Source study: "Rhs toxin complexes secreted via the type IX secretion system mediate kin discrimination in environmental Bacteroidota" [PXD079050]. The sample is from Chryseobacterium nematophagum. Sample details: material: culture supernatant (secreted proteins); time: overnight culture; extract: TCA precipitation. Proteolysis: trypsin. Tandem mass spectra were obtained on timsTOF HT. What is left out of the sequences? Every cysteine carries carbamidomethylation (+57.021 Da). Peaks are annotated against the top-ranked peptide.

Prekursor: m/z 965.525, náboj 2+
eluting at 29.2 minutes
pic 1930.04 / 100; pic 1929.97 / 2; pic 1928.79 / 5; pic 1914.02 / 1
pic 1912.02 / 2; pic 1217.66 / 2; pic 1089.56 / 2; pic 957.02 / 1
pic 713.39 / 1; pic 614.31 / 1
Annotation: 1930.04 is precursor; 1089.56 is y9; 1217.66 is y10; 713.39 is b7; 957.02 is precursor-NH3 2+; 614.31 is b6
Sequence: GTVENLVKPENKEMLTK (low)
Observed mass: 1929.035 Da